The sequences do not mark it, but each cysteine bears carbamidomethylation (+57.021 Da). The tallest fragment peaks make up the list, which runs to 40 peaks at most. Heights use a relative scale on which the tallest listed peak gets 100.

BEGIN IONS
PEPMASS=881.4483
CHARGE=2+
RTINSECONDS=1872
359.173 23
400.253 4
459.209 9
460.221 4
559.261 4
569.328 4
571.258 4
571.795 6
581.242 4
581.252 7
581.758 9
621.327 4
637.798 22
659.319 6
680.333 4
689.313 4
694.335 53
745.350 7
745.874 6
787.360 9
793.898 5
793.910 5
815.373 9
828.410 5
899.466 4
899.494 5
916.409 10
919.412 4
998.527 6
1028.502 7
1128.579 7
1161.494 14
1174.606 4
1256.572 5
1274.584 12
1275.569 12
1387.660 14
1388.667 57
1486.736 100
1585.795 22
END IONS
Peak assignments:
ion	m/z
b3	359.173
b4	460.221
b6-17	571.258
b7	659.319
b8	787.360
b12	1161.494
y12	1174.606
b13-18	1256.572
b13	1274.584
b14	1387.660
b15	1486.736
b16	1585.795
Peptide: NMITGAAQMDGAILVVSA (confidence 99%)
Modified residues: none
Calculated mass: 1760.8801 Da
Precursor mass error: +1.1 ppm
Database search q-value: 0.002
Source protein: Elongation factor Tu (tufA, Q99QM0)
Specificity: one end was not made by the enzyme

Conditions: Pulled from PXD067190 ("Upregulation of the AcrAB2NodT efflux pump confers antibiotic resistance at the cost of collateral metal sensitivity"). Taxon: Caulobacter vibrioides. The study asks what physiological cost comes from constitutive upregulation of the AcrAB2NodT efflux pump in a Caulobacter vibrioides tipR deletion mutant, which is sensitive to copper and other transition metals. Whole-cell proteomes of exponential-phase cultures, treated with copper for one hour, were analysed by LC-MS/MS. Conditions of this sample: material: whole cells (total protein fraction). The digest was prepared with trypsin. The instrument was timsTOF Pro.